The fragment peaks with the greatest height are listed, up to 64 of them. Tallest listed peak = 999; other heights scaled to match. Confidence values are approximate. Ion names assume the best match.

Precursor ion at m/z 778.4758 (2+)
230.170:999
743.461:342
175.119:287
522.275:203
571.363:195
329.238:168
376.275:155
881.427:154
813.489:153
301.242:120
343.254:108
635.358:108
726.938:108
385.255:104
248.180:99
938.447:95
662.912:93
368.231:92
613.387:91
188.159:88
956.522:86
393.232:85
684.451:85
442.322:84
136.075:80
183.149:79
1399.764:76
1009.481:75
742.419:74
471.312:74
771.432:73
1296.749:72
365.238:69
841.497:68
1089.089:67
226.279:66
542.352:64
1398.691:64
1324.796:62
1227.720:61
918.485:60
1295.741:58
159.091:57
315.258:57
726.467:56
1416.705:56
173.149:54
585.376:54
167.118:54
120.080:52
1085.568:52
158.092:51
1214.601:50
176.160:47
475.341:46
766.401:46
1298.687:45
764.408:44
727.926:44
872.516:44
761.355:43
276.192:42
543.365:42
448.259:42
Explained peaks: y1 = 376.275; y2 = 475.341; y5 = 743.461; y6 = 872.516; y9 = 1227.720; b1 = 329.238; b2 = 442.322; b3 = 571.363; b4 = 684.451; b5 = 813.489; a1 = 301.242; a3 = 543.365; intact tag = 230.170
Best match: [+229.1629]-VLELEPGNVK[+229.1629]
How sure: confident
Modifications: a TMT 6/10/11-plex tag on the N-terminus and a TMT 6/10/11-plex tag on K10
Mass error: -1.1 ppm
Share of listed intensity explained: 39%
Cleavages seen: 7 of 9
Protein: Sperm-associated antigen 1 (SPAG1, Q07617)
Location: 268-277
Order not fixed by the main ion series: P6-N8

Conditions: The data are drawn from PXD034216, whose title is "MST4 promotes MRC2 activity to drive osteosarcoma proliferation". Organism: Homo sapiens. Conditions of this sample: strain: SaOS-2; material: osteosarcoma cells; tmt mix: MST4 overexpression and empty vector control, three replicates each. The protease used was trypsin. MS/MS on Orbitrap Fusion, fragmentation by HCD.